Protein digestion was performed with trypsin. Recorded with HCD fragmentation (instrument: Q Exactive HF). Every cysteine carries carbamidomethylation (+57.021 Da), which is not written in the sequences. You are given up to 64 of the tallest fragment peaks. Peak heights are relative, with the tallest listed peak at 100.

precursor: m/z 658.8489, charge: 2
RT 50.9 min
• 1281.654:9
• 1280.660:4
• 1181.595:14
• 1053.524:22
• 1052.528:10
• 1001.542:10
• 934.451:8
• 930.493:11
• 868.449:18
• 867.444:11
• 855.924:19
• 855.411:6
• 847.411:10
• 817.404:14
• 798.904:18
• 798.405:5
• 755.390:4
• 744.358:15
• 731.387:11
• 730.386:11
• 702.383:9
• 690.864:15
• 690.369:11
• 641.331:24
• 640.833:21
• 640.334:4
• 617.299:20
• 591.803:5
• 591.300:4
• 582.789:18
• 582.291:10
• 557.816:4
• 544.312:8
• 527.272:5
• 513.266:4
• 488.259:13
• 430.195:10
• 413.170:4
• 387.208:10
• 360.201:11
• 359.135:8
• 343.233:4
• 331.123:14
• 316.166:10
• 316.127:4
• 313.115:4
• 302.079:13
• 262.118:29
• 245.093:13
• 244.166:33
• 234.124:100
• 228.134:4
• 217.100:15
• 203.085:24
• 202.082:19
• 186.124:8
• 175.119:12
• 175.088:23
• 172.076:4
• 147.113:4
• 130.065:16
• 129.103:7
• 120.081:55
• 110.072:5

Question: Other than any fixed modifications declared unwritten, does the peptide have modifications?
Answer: Yes, it is modified: deamidation on N10.

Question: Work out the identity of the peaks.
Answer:
- 129.103: y1-H2O
- 147.113: y1
- 175.088: a2
- 186.124: y2-H2O
- 203.085: b2
- 316.166: b3
- 387.208: b4
- 544.312: y5
- 557.816: y11++
- 702.383: y7
- 755.390: b8-H2O
- 817.404: y8
- 930.493: y9
- 1001.542: y10

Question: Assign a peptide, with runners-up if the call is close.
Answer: AMIALDGTPN(+0.98)KGK
Certainty: probable

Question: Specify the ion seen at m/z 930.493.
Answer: m/z 930.493 represents y9, namely the last 9 residues (LDGTPNKGK), charge 1+.